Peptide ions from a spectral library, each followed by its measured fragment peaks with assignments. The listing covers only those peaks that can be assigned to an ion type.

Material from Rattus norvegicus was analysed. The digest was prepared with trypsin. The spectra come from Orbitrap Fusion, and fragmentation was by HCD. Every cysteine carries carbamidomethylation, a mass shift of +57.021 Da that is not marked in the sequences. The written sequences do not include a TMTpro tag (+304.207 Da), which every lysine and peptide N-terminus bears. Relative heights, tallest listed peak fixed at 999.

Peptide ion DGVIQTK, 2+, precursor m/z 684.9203
* 305.2144 -> 521 intact tag,
* 420.2414 -> 752 b1,
* 451.3199 -> 735 y1,
* 477.2627 -> 443 b2,
* 548.3363 -> 529 a3,
* 552.3675 -> 645 y2,
* 576.3311 -> 999 b3,
* 661.4201 -> 144 a4,
* 663.3995 -> 201 y3-NH3,
* 680.4261 -> 647 y3,
* 689.4152 -> 758 b4,
* 793.5099 -> 389 y4,
* 817.4734 -> 497 b5,
* 918.5215 -> 187 b6,
* 949.5993 -> 397 y6
Probability: 0.99

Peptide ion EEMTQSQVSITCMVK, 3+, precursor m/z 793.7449
* 198.0872 -> 98 int(QS-H2O),
* 212.1029 -> 71 int(TQ-H2O),
* 216.0978 -> 184 int(QS),
* 230.1134 -> 119 int(TQ),
* 262.0854 -> 133 int(TC),
* 302.1709 -> 56 int(SIT),
* 305.2143 -> 104 intact tag,
* 434.2569 -> 172 b1,
* 451.3197 -> 999 y1,
* 550.3882 -> 522 y2,
* 563.2994 -> 351 b2,
* 666.3445 -> 57 a3,
* 681.4285 -> 263 y3,
* 694.3397 -> 550 b3,
* 777.3769 -> 132 b4-H2O,
* 795.3874 -> 369 b4,
* 841.4591 -> 211 y4,
* 905.4353 -> 55 b5-H2O,
* 923.4460 -> 299 b5,
* 942.5069 -> 228 y5,
* 992.4672 -> 82 b6-H2O,
* 1010.4781 -> 142 b6,
* 1120.5251 -> 66 b7-H2O,
* 1138.5360 -> 120 b7,
* 1142.6211 -> 60 y7,
* 1237.6039 -> 67 b8,
* 1306.6267 -> 61 b9-H2O
Probability: 0.99